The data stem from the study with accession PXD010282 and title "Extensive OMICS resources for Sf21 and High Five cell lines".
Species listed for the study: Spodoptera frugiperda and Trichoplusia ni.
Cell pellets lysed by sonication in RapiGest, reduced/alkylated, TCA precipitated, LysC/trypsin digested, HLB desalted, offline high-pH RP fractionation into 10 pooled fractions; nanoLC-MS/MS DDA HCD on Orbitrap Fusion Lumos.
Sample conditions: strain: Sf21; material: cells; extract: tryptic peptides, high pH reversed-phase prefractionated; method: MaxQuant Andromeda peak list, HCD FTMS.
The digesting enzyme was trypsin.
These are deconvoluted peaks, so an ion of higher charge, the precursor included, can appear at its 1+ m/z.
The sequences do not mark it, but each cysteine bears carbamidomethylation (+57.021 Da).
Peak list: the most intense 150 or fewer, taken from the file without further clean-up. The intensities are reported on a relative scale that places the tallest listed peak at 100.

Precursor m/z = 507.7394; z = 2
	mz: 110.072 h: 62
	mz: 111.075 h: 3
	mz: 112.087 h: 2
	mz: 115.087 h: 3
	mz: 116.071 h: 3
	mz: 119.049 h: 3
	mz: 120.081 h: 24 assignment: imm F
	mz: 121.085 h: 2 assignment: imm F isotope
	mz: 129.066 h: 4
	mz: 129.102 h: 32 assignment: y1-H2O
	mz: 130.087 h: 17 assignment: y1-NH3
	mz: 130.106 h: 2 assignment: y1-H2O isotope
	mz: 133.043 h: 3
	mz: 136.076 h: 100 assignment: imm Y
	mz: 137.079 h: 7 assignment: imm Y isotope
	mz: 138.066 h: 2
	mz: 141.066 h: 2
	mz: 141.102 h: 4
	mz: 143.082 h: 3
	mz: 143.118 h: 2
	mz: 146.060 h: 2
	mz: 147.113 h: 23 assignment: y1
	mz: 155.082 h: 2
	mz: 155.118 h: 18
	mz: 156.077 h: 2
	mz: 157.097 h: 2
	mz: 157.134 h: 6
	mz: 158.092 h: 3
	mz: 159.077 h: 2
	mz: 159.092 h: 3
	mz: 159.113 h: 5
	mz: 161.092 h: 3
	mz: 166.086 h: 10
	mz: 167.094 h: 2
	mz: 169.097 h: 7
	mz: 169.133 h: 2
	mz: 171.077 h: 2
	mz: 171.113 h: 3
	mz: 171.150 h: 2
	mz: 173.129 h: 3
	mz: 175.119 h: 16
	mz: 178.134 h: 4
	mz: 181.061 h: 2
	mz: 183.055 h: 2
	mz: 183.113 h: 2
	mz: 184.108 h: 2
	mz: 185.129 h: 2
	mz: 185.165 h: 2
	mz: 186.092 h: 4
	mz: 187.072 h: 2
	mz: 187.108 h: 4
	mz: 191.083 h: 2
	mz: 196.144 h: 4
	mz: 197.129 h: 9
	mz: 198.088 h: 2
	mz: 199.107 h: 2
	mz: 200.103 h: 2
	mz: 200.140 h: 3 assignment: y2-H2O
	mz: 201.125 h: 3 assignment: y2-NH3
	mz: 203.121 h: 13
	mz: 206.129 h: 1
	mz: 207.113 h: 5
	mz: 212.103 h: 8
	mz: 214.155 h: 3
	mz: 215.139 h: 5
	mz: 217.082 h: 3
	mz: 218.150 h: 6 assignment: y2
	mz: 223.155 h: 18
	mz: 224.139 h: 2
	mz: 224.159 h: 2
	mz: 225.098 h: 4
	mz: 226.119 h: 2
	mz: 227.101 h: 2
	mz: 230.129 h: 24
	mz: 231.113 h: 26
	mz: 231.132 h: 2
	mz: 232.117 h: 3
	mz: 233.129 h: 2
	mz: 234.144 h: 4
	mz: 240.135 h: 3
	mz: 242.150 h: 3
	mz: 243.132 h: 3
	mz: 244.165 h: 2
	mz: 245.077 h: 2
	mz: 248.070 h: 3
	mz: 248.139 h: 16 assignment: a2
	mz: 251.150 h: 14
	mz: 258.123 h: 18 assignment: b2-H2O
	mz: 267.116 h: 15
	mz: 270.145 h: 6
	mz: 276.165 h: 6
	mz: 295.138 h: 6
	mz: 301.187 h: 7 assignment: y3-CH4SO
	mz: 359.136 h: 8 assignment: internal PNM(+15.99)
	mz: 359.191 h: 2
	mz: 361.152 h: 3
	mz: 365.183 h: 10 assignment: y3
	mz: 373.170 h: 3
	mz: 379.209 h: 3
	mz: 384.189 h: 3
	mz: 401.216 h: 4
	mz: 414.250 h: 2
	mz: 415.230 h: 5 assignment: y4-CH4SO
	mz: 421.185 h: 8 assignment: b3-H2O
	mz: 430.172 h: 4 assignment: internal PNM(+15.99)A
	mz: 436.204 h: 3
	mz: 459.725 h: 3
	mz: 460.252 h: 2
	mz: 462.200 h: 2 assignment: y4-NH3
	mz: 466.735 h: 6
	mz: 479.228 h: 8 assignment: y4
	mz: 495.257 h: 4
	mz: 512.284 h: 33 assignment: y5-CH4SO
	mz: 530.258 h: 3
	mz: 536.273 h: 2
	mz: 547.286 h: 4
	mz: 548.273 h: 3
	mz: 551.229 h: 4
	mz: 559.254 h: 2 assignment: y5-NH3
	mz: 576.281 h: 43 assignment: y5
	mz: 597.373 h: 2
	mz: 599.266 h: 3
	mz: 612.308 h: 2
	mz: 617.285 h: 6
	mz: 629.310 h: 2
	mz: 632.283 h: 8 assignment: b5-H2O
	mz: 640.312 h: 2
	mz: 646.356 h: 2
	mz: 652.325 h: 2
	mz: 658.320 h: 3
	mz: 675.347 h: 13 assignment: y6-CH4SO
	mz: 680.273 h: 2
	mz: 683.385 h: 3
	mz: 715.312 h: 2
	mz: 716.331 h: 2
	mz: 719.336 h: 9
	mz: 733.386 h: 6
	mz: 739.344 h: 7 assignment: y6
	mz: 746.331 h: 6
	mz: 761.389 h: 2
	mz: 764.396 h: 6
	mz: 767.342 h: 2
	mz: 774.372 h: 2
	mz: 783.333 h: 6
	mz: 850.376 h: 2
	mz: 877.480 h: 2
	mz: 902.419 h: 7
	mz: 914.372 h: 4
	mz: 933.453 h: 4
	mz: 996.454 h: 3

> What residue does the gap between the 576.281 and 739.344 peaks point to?
The spacing of 163.063 matches tyrosine (Y), whose residue mass is 163.063.

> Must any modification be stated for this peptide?
Yes, list oxidation on M6.

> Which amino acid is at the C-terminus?
Lysine (K)

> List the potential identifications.
* QFYPNM(+15.99)AK, almost certain, 99%

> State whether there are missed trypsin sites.
None present.

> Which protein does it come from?
SFRICE_013857 (SFRICE_013857, A0A2H1WN87, Spodoptera frugiperda), residues 414 to 421; the same sequence is also encoded elsewhere (other genes: 1).